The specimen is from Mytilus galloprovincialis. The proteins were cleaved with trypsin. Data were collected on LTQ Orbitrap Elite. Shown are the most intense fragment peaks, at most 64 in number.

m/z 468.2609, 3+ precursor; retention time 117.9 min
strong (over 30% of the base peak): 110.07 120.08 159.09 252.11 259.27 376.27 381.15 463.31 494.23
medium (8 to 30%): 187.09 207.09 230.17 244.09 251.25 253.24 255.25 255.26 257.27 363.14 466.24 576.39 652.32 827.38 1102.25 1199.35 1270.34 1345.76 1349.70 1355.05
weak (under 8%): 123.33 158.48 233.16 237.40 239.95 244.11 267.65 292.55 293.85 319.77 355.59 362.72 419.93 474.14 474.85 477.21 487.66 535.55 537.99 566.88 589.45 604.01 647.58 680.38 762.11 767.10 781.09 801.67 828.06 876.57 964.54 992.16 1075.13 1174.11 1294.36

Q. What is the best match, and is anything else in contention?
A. HNEIWFISK[TMT6plex]
Confidence: secure
Also possible: nothing close

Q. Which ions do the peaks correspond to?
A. y1 (376.27), y2 (463.31), y3 (576.39), b2 (252.11), b3 (381.15), b4 (494.23), b6 (827.38), b3-H2O (363.14), b4-NH3 (477.21), a4 (466.24), internal-NE (244.09), imm H (110.07), imm F (120.08), imm W (159.09), intact tag (230.17)

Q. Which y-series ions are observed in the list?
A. y1, y2 and y3.

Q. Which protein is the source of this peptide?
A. Heme-binding protein 2 (MGAL_10B078642, A0A8B6H3W8), residues 250 to 258.